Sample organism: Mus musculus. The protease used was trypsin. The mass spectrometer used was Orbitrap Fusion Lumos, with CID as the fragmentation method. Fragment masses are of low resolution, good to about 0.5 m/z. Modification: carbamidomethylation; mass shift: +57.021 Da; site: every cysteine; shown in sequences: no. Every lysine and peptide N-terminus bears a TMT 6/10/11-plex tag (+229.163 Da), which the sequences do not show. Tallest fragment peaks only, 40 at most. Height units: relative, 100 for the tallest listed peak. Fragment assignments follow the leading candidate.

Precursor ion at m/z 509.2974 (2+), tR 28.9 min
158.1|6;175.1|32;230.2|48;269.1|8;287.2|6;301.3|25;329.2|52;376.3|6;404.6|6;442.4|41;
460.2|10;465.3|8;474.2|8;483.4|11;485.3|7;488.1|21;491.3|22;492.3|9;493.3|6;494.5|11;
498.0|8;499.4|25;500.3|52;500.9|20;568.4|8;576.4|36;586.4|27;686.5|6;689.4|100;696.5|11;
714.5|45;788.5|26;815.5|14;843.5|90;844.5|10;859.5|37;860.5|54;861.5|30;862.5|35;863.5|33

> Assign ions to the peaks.
y1-NH3 (158.1), y1 (175.1), y2-NH3 (287.2), a1 (301.3), b1 (329.2), b2 (442.4), b3 (499.4), prec-H2O++ (500.3), b4-H2O (568.4), y5 (576.4), b4 (586.4), a5 (686.5), y6 (689.4), b5-H2O (696.5), b5 (714.5), a6 (815.5), b6 (843.5), b6 iso1 (844.5)

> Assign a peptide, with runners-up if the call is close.
VLGSQER, 0.99

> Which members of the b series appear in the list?
b1, b2, b3, b4, b5 and b6.

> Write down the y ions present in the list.
y1, y5 and y6.

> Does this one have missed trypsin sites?
Count: 0.

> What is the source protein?
182 kDa tankyrase-1-binding protein (Tnks1bp1, P58871), residues 962 to 968.